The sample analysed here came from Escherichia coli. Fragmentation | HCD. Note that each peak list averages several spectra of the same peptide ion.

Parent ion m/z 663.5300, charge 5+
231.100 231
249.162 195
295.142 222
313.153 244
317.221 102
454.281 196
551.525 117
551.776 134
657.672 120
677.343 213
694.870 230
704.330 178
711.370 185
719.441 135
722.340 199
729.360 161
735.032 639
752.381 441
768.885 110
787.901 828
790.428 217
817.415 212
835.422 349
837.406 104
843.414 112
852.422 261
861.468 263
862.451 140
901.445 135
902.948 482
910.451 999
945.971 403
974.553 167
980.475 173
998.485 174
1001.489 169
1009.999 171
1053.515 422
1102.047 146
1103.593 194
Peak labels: 317.221 y_3, 454.281 y_4, 719.441 y_6, 711.370 y_11^2, 768.885 y_12^2, 910.451 y_14^2, 945.971 y_15^2, 1009.999 y_16^2, 1053.515 y_17^2, 1102.047 y_18^2, 735.032 y_18^3, 722.340 b_6, 835.422 b_7, 998.485 b_8, 901.445 y_14-18^2, 1001.489 y_16-17^2, 704.330 b_6-18, 817.415 b_7-18, 980.475 b_8-18, 295.142 internal PSQ-18, 313.153 internal PSQ
Likeliest peptide: QEYTSLLYIPSQAPWDMWNRDHKHGLK
Certainty: 0.99
Other candidates: -
Modifications: none | Bond coverage: 13 of 26 | From protein: Chaperone protein HtpG (htpG, P0A6Z3) | Protein positions: 272-298 | Organism: Escherichia coli | Stretches of unproven order: Q1-L6, P14-W15, M17-D21, H22-K23, G25-K27